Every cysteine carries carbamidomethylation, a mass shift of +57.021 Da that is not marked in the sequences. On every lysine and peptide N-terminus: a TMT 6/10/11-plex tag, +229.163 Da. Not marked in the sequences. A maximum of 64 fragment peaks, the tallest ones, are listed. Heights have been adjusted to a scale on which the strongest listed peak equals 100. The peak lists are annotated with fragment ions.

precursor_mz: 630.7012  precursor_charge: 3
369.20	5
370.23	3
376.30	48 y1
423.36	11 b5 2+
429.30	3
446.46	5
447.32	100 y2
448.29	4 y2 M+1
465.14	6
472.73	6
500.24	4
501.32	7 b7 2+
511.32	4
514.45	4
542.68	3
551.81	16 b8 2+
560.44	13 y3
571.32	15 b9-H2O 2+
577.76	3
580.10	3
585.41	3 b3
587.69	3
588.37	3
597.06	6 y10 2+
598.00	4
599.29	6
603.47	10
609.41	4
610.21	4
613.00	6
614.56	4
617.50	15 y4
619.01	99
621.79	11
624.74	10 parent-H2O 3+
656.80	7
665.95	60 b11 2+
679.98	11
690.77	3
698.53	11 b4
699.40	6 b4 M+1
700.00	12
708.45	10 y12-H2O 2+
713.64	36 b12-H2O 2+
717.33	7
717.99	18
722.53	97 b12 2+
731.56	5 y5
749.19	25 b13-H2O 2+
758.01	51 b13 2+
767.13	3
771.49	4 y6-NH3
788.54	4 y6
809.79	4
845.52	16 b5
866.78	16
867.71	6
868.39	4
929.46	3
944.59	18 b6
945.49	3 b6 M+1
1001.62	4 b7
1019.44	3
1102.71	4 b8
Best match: LNQIM(ox)VGTGNGLAK [99%]
Chemical formula: C76[13C]8H146N20[15N]2O24S
Calculated monoisotopic mass: 1889.0810 Da
Share of listed intensity explained: 67%
Bond coverage: 11 of 13
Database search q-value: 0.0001
From protein: WD repeat-containing protein 70 (WDR70, Q9NW82)
Taxon: Homo sapiens
Measured neutral mass: 1889.082 Da

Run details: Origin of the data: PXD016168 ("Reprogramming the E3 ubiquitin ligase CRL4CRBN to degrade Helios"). This one is from Homo sapiens. Conditions of this sample: run type: fraction series; strain: Jurkat; material: cells; health: T-cell acute lymphoblastic leukemia cell line; time: 4 hours; tmt channels: vehicle (DMSO) x3, ALV1 1 µM, ALV2 1 µM; fraction: 11. The enzyme used for digestion was trypsin. Run on Orbitrap Fusion Lumos, fragmented with CID. Fragment tolerance: 0.5 m/z.